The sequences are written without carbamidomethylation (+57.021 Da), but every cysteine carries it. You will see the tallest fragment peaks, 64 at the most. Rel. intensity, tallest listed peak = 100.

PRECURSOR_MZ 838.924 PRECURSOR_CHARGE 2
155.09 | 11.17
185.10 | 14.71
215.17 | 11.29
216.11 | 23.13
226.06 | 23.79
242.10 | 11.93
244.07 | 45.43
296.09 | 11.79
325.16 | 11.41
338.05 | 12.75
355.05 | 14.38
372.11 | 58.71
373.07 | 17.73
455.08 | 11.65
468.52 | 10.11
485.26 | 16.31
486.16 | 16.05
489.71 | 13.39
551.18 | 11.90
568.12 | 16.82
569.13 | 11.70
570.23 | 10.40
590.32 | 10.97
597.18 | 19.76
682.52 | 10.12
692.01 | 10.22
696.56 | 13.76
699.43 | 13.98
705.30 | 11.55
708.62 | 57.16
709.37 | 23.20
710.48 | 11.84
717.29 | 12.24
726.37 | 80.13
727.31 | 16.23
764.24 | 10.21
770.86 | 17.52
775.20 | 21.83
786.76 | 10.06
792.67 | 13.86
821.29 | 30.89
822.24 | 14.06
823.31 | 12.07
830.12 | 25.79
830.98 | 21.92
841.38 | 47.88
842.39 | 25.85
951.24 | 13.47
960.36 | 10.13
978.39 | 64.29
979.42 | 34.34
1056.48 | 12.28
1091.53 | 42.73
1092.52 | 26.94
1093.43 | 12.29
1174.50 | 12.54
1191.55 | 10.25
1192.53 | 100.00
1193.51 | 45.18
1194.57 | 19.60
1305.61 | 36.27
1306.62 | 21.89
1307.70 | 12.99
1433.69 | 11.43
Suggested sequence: NEQLTLHDER[Label:13C(6)15N(4)]FEK[Label:13C(6)15N(2)]
Conf.: confident
Lower-ranked matches: -
Chemical formula: C59[13C]12H111N15[15N]6O25
Theoretical neutral mass: 1675.8285 Da
Protein: Protein LTV1 homolog (LTV1, Q96GA3)
Organism: Homo sapiens
Measured neutral mass: 1675.833 Da
Order not shown by the fragments: N1-E2, E9-E12
Fragment assignments:
- 1192.53: y9
- 726.37: y5
- 978.39: y7
- 372.11: b3
- 841.38: y6
- 244.07: b2
- 1193.51: y9+i
- 1091.53: y8
- 1305.61: y10
- 979.42: y7+i
- 1092.52: y8+i
- 842.39: y6+i
- 830.12: prec-H2O²⁺
- 226.06: b2-H2O
- 216.11: a2
- 1306.62: y10+i
- 597.18: y4 or y9²⁺
- 373.07: b3+i
- 485.26: b4
- 727.31: y5+i
- 355.05: b3-NH3
- 699.43: b6
- 489.71: y7²⁺
- 717.29: y11²⁺
- 1433.69: y11
- 155.09: y1

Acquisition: The sample is from Homo sapiens. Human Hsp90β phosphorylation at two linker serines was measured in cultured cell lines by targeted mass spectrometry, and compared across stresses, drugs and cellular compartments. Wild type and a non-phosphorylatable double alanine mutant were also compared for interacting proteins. MS/MS acquired on Orbitrap Fusion. Fragment tolerance: 0.5 m/z.